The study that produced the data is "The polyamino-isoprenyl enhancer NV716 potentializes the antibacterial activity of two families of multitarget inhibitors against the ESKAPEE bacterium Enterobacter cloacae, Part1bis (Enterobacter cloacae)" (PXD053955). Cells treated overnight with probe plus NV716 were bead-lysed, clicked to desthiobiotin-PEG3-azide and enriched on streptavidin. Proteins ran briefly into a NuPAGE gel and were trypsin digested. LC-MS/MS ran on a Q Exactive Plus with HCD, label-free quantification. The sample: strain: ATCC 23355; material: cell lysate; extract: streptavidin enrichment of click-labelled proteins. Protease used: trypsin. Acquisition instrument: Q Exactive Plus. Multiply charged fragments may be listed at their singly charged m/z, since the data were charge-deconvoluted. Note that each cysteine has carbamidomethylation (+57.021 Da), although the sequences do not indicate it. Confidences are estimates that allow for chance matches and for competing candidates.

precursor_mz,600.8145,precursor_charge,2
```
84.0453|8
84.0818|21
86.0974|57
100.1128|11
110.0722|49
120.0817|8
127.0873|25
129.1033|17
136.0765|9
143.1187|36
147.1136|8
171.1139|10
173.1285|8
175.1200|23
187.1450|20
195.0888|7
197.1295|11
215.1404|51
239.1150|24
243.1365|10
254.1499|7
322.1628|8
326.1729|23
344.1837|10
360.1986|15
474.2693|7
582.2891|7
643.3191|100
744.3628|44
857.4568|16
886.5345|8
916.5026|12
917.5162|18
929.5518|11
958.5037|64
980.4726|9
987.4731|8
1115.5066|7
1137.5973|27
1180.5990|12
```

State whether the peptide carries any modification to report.
Nope.

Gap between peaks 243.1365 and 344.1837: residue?
The residue mass of threonine (T) is 101.0477, which matches the gap of 101.0472.

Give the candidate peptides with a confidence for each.
EITLTPADNAR (0.99)

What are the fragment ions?
643.3191: y6 | 958.5037: y9 | 86.0974: immonium L/I | 215.1404: a2 | 744.3628: y7 | 175.1200: y1 | 326.1729: b3-H2O | 857.4568: y8 | 360.1986: y3 | 344.1837: b3 | 243.1365: b2 | 322.1628: y6++ | 84.0453: immonium E-H2O

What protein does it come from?
PhoH-like protein (HWQ14_21115, A0A7H8UK33), residues 7 to 17.

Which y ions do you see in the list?
y1, y3, y6, y7, y8 and y9.

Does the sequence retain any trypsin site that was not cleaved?
None.

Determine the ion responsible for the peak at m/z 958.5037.
m/z 958.5037 corresponds to y9, i.e. the last 9 residues (TLTPADNAR), charge 1+.